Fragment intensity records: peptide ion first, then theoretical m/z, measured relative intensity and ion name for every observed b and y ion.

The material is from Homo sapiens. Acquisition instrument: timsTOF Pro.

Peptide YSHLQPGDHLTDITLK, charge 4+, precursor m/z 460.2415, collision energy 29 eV
388.162 10000 b3
260.197 6040 y2
605.327 4895 y11++
474.329 4219 y4
682.815 3699 b12++
315.156 3333 b5++
690.403 3020 y6
625.302 2605 b11++
726.357 2605 b6
501.246 2551 b4
556.801 2500 y10++
361.245 2344 y3
803.487 1771 y7
589.356 1250 y5
940.546 1146 y8
629.304 1094 b5
898.405 521 b8

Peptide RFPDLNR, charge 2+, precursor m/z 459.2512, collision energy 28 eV
516.257 10000 b4
614.326 7715 y5
402.246 4856 y3
743.383 4785 b6
761.394 4785 y6
304.177 3572 b2
517.273 3572 y4
629.341 3000 b5

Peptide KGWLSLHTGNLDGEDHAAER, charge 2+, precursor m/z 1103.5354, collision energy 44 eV
822.462 10000 b7
572.319 9141 b5
685.403 8604 b6
375.199 5591 y3
583.295 3765 y5
1112.497 1505 y10
884.386 1075 y8

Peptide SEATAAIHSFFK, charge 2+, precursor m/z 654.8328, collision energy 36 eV
217.082 10000 b2
665.341 6724 y5
288.119 6504 b3
1021.547 4700 y9
528.282 3826 y4
778.425 3552 y6
849.462 3389 y7
389.167 3059 b4
294.181 2732 y2
460.204 2350 b5
920.499 1858 y8
868.416 1530 b9
1092.584 1311 y10
531.241 1147 b6
781.384 601 b8
441.250 547 y3

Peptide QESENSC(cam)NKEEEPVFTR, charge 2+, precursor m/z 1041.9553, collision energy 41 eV
588.226 10000 b5
619.356 7886 y5
748.399 5576 y6
1077.427 4038 b9
423.235 2500 y3
1134.579 2500 y9

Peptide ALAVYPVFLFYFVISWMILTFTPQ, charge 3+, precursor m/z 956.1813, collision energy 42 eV
244.129 10000 y2
1136.581 7944 y9
615.350 6851 b6
974.571 5752 b9
492.245 4385 y4
355.234 4246 b4
256.166 3562 b3
1121.639 3152 b10
950.502 3013 y8
819.461 1644 y7
345.177 1370 y3
518.297 1370 b5

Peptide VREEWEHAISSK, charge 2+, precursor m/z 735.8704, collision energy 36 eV
321.177 10000 y3
505.298 7979 y5
829.384 7402 b6
434.261 5190 y4
642.357 4807 y6
1037.480 3174 b8
514.262 1058 b4

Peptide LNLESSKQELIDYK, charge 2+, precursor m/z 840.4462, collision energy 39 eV
310.176 10000 y2
538.287 5288 y4
341.218 3162 b3
425.203 2815 y3
900.479 2585 b8
651.371 2529 y5
228.134 2184 b2
1210.631 2184 y10
644.325 1954 b6
1036.567 1781 y8
1339.674 1149 y11
1370.716 632 b12
470.261 575 b4
1142.605 575 b10

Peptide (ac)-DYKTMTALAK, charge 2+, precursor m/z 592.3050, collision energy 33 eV
853.376 10000 b7
966.460 5371 b8
550.251 4094 b4
782.339 3757 b6
218.150 3691 y2
402.271 3423 y4
331.234 2686 y3
1037.497 1343 b9

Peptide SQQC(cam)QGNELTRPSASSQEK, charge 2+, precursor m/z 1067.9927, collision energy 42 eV
578.278 10000 y5
833.400 7886 y8
504.187 7114 b4
689.267 3845 b6
736.347 3076 y7
1486.670 2307 b13
989.501 2115 y9
932.353 1923 b8
1146.484 1923 b10
1503.740 1923 y14

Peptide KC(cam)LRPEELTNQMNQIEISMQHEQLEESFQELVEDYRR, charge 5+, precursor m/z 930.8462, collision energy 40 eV
513.774 10000 b8++
850.400 7085 y13++
685.348 6289 b11++
721.357 5693 y11++
906.942 5693 y14++
1104.022 5498 y17++
1168.051 5034 y18++
564.298 4966 b9++
970.971 4636 y15++
609.310 4370 y4
738.353 4041 y5
402.217 3906 b3
928.461 3840 b15++
621.319 3774 b10++
871.919 3774 b14++
457.232 3445 b7++
750.869 3311 b12++
1035.492 3245 y16++
1241.631 3245 b10
1222.590 3113 b20++
784.413 2981 b6
1026.540 2981 b8
494.283 2915 y3
677.841 2649 y10++
913.456 2583 b7
604.307 2517 y9++
1277.087 2252 y20++
1369.689 2252 b11
1398.151 1854 y22++
992.983 1523 b16++
1441.707 1523 y11
558.318 1458 b4
837.421 1390 y6
807.890 927 b13++
289.133 861 b2

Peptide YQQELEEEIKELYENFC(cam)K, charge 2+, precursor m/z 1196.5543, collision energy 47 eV
1290.621 10000 b10
1532.748 8066 b12
549.230 6611 b4
307.143 5483 y2
568.255 5483 y4
697.297 5483 y5
860.361 4839 y6
420.188 3708 b3
973.445 3708 y7
1230.582 3708 y9
1601.752 2258 y12
791.357 1774 b6

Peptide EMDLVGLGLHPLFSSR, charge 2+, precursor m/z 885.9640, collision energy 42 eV
706.388 10000 y6
1013.553 7935 y9
496.251 7617 y4
815.397 7461 b8
489.201 6665 b4
1065.540 6191 b10
843.447 5396 y7
376.117 3809 b3
645.291 3809 b6
758.375 3491 b7
1183.658 3491 y11
588.270 3333 b5
349.183 3174 y3
928.481 1746 b9
956.531 1587 y8

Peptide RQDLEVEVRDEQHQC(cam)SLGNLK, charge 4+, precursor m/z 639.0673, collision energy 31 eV
791.408 10000 y7
620.818 8965 b10++
431.261 8506 y4
749.368 8159 b12++
817.898 7300 b13++
642.321 6323 b5
528.766 6265 y9++
400.194 5518 b3
685.339 5400 b11++
919.467 4712 y8
1135.047 4482 y19++
544.345 4194 y5
1090.511 4194 b18++
870.432 3909 b7
631.377 3506 y6
460.237 3162 y8++
741.389 3162 b6
592.796 3103 y10++
1147.533 3047 b19++
956.471 2988 y16++
657.317 2932 y11++
842.415 2815 y14++
374.240 2585 y3
881.927 2069 b14++
396.208 2012 y7++
216.134 1897 y4++
563.304 1897 b9++
906.937 1840 y15++
961.942 1781 b15++
513.278 1609 b4
714.830 1609 y12++
1020.992 1494 y17++
1313.627 1494 y11
260.197 1265 y2